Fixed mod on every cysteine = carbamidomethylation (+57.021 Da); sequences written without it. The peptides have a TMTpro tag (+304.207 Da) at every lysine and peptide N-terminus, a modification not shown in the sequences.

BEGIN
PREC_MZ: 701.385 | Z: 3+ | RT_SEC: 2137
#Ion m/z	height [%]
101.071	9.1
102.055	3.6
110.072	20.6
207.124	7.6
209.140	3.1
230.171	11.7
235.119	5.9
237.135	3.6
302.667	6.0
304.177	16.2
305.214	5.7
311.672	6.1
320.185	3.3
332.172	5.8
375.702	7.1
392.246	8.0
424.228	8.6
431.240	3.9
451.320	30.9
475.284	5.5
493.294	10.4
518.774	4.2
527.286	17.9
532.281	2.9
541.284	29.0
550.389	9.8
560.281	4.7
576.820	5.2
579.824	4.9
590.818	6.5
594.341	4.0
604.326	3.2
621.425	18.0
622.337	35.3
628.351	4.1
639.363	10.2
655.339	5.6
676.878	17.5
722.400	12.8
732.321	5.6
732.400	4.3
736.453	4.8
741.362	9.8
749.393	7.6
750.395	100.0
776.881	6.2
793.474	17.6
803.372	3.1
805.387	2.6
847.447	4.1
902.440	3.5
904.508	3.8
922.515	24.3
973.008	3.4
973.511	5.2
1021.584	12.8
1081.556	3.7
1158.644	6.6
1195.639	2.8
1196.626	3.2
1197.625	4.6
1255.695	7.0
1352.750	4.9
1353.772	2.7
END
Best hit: STEQPPHVEGDAVK [99%]
Modified residues: only the fixed ones | Formula: C79[13C]14H150N20[15N]4O30 | Explained intensity: 78% | Cleavages seen: 13 of 13 | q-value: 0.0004 | Neutral mass: 2101.133 Da
Fragment ions: 101.071 is immonium Q | 102.055 is immonium E | 110.072 is immonium H | 207.124 is PH-CO internal | 209.140 is HV-CO internal | 235.119 is PH internal | 237.135 is HV internal | 305.214 is whole tag | 332.172 is PPH internal | 392.246 is b(1) | 431.240 is PPHV internal | 451.320 is y(1) | 475.284 is b(2)-H2O | 493.294 is b(2) | 532.281 is b(7)-H2O++ | 541.284 is b(7)++ | 550.389 is y(2) | 560.281 is PPHVE internal | 579.824 is y(8)++ | 590.818 is b(8)++ | 594.341 is a(3) | 604.326 is b(3)-H2O | 621.425 is y(3) | 622.337 is b(3) | 628.351 is y(9)++ | 655.339 is b(9)++ | 676.878 is y(10)++ | 722.400 is a(4) | 732.400 is y(11)-NH3++ | 736.453 is y(4) | 741.362 is b(11)++ | 750.395 is b(4) | 776.881 is b(12)++ | 793.474 is y(5) | 847.447 is b(5) | 904.508 is y(6)-H2O | 922.515 is y(6) | 1021.584 is y(7) | 1081.556 is b(7) | 1158.644 is y(8) | 1255.695 is y(9) | 1352.750 is y(10)

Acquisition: Biological source: Arabidopsis thaliana. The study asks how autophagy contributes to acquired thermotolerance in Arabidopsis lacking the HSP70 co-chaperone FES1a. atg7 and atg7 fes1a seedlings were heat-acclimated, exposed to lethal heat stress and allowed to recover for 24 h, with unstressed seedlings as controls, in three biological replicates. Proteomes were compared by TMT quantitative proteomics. Sample conditions: material: seedlings; medium: MS solid medium. The protease used was trypsin. For these measurements the instrument was Q Exactive HF and fragmentation was done by HCD.